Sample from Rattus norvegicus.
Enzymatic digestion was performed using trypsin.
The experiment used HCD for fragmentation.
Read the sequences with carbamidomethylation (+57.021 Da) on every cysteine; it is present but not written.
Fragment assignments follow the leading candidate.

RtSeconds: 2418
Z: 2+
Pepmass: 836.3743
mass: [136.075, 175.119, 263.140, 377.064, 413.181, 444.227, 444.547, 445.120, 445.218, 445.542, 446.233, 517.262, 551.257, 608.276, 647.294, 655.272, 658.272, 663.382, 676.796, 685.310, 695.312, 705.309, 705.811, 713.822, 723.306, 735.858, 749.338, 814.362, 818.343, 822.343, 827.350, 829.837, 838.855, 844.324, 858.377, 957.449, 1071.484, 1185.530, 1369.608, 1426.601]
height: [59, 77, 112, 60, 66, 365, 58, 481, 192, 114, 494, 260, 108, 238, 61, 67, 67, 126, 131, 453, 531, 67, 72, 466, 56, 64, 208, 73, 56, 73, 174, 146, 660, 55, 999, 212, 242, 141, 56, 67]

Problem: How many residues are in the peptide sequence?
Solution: The peptide has 17 residues.

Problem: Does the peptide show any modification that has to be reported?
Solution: No, none to report.

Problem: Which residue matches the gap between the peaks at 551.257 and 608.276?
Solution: The peaks are 57.019 apart, matching glycine (G) with residue mass 57.021.

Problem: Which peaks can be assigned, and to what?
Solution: imm Y 136.075, y1 175.119, VY internal 263.140, y5 551.257, y6 608.276, y13-NH3^2 676.796, y13^2 685.310, y7 695.312, y14-NH3^2 705.309, y14-NH3^2+i 705.811, y14^2 713.822, y15^2 749.338, b9 814.362, y8 858.377, y9 957.449, y10 1071.484, y11 1185.530, y13 1369.608

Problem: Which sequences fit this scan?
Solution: SSAGPSNNVYSGGSMTR
Est. probability: 0.99
Other possibilities: none in contention

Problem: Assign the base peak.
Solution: The ion at m/z 858.377 is y8, corresponding to the last 8 residues (YSGGSMTR), charge 1+.

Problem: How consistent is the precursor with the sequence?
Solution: Error +1.3 ppm vs. calculated m/z 836.3732.

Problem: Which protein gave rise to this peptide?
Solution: Serine/threonine-protein kinase MARK1 (Mark1, O08678), residues 485 to 501.